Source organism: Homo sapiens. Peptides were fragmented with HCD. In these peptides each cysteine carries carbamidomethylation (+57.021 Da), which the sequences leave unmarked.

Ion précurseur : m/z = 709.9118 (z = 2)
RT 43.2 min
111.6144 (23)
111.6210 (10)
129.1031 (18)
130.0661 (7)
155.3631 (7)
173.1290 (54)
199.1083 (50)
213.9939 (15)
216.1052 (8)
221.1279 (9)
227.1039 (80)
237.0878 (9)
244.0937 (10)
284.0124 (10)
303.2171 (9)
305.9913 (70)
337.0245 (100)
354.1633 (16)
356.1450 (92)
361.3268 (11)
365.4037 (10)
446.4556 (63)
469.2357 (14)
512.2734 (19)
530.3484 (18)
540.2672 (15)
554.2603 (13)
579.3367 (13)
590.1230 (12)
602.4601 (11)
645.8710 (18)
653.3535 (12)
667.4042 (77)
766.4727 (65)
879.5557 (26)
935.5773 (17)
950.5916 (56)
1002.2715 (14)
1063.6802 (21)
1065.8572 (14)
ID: PEELALVHNLRK
Assignment confidence: 0.99
Competing matches: none in contention
Matched intensity: 51% | Bonds covered: 8 of 11 | From protein: Small ribosomal subunit protein mS29 (DAP3, P51398) | Protein's organism: Homo sapiens | Neutral mass: 1417.809 Da
Labelled peaks: [(129.1031, "y1-H2O"), (199.1083, "a2"), (227.1039, "b2"), (303.2171, "y2"), (356.1450, "b3"), (469.2357, "b4"), (512.2734, "a5"), (530.3484, "y4"), (540.2672, "b5"), (653.3535, "b6"), (667.4042, "y5"), (766.4727, "y6"), (879.5557, "y7"), (950.5916, "y8"), (1063.6802, "y9")]